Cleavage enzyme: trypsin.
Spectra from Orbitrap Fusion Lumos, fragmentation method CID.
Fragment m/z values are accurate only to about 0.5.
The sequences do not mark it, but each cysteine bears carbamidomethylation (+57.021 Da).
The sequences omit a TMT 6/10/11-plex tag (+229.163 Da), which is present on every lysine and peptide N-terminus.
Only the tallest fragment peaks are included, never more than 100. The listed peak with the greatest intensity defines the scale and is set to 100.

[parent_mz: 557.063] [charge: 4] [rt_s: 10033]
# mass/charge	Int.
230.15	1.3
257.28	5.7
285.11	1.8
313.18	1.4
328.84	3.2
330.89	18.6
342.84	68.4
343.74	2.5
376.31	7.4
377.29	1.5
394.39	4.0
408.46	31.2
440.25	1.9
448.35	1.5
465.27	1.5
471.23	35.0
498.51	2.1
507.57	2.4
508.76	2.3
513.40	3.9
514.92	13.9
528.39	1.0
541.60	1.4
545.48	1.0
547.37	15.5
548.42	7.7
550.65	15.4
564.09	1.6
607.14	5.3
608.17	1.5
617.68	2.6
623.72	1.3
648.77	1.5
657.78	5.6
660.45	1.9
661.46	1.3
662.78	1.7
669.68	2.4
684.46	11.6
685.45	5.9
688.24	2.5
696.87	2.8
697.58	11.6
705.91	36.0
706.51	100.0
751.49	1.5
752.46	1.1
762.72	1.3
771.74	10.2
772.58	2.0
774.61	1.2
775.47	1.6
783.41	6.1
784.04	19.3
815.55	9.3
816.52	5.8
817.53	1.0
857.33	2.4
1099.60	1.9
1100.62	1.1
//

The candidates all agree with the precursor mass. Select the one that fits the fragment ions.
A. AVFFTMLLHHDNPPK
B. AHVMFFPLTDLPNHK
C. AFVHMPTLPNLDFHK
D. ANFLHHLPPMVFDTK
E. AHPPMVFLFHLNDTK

Candidate C: AFVHMPTLPNLDFHK.

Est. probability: 99%
Fragment assignments: [(257.28, "y2^2+"), (330.89, "y3^2+"), (342.84, "b4^2+"), (376.31, "y1"), (377.29, "y1 13C"), (408.46, "b5^2+"), (471.23, "y10^3+"), (498.51, "b7-18^2+"), (507.57, "b7^2+"), (513.40, "y2"), (514.92, "y11^3+"), (547.37, "b3"), (550.65, "y7^2+"), (607.14, "y8^2+"), (669.68, "b10^2+"), (684.46, "b4"), (685.45, "b4 13C"), (705.91, "y10^2+"), (771.74, "y11^2+"), (783.41, "b12^2+"), (815.55, "b5"), (816.52, "b5 13C")]